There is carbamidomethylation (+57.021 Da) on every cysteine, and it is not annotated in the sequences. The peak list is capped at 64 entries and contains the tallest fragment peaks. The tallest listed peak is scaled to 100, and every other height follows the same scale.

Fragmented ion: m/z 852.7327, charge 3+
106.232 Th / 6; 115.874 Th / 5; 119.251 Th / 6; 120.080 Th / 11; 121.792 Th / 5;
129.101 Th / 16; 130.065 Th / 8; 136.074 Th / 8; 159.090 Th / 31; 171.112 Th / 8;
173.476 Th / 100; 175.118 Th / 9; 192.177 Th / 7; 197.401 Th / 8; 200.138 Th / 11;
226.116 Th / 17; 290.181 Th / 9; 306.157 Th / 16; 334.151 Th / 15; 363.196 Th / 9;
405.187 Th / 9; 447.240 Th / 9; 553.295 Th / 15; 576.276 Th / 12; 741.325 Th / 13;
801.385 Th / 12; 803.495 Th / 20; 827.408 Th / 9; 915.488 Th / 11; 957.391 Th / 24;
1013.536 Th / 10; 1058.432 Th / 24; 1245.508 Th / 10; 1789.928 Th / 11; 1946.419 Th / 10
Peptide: WFIEPQLVDPSWTSEMQDGYK (prob. 90%)
Monoisotopic mass: 2555.1679 Da
Precursor error: +3.3 ppm
Matched intensity: 43%
Bond coverage: 8 of 20
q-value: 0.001
Precursor neutral mass: 2555.176 Da
Stretches of unproven order: W1-F2, P5-Q6, L7-V8, D9-W12, S14-E15, M16-K21
Identified fragments: 120.080 imm(F), 129.101 y1-H2O, 136.074 imm(Y), 159.090 imm(W), 306.157 a2, 334.151 b2, 447.240 b3, 553.295 internal PQLVD, 576.276 b4, 741.325 y6, 801.385 b6, 957.391 y8, 1013.536 b8, 1058.432 y9

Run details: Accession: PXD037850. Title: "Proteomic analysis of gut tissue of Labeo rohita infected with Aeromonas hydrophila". The sample originates from Labeo rohita. Sample details: material: intestine tissue; treatment: vehicle (PBS injection); time: 48 hours post infection. Digestion: trypsin. Instrument used: Orbitrap Fusion. Fragmentation used: HCD.